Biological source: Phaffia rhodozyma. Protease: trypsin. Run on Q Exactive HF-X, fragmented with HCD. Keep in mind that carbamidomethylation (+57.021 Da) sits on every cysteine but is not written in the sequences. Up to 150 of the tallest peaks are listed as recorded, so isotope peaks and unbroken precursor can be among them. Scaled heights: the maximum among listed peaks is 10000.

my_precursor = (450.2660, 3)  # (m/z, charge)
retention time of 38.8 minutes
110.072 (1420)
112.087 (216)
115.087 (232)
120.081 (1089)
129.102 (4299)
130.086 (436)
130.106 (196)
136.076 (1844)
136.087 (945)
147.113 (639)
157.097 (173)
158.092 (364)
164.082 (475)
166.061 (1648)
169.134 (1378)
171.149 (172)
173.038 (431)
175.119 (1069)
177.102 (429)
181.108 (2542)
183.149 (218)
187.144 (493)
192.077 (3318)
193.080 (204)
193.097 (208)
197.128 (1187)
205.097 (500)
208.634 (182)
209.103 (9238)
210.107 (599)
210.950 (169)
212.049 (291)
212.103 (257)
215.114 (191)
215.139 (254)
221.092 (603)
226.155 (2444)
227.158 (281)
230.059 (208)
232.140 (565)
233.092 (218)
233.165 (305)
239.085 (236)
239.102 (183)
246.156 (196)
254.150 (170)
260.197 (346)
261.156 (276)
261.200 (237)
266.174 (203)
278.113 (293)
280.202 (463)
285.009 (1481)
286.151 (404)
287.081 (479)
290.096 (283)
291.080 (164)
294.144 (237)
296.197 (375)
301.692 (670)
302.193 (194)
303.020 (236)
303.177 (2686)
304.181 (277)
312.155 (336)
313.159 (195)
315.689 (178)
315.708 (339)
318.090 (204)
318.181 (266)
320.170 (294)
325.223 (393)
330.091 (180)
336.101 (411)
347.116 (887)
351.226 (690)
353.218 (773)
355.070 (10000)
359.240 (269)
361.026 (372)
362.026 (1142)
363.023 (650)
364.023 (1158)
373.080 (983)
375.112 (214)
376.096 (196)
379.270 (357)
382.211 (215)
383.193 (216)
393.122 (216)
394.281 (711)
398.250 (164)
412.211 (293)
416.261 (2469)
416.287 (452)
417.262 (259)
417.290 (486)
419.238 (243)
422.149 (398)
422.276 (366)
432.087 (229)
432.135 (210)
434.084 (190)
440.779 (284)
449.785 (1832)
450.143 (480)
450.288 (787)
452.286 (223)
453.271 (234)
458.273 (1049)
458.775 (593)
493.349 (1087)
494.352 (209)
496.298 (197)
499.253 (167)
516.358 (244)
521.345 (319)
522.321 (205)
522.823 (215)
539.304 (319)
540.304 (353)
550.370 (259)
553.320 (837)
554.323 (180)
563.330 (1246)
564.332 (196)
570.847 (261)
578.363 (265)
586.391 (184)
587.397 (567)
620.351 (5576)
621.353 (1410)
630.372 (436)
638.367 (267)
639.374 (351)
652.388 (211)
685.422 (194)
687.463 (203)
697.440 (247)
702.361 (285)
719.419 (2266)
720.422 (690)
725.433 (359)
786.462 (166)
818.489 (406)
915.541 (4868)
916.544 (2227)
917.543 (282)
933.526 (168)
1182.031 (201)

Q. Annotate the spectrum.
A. y1 at 175.119 | y2 at 232.140 | y3 at 303.177 | y4 at 416.261 | y4^2 at 208.634 | y5 at 563.330 | y6 at 620.351 | y7 at 719.419 | y8 at 818.489 | y9 at 915.541 | y9^2 at 458.273 | y10^2 at 522.321 | y11^2 at 570.847 | y12^2 at 639.374 | b2 at 209.103 | b6 at 630.372 | b6^2 at 315.689 | b8 at 786.462 | b9 at 933.526 | y1-NH3 at 158.092 | y2-NH3 at 215.114 | y3-NH3 at 286.151 | y4-H2O at 398.250 | a2 at 181.108 | internal PVV at 296.197 | internal GFI at 318.181 | internal KPV at 325.223 | internal PVVG at 353.218 | internal PKPV at 422.276 | internal PKPVV at 521.345 | internal PKPVVG at 578.363 | H immonium at 110.072 | R-NH3 immonium at 112.087 | F immonium at 120.081 | b2+i at 210.107 | y3+i at 304.181 | y4+i at 417.262 | y9^2+i at 458.775 | y10^2+i at 522.823 | y5+i at 564.332 | y6+i at 621.353 | y7+i at 720.422 | y9+i at 916.544 | y9+2i at 917.543

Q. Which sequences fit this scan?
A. AHPKPVVGFIAGR, 0.99

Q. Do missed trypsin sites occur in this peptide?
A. No missed sites.

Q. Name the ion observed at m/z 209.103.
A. The peak at m/z 209.103 is b2: the first 2 residues (AH), charge 1+.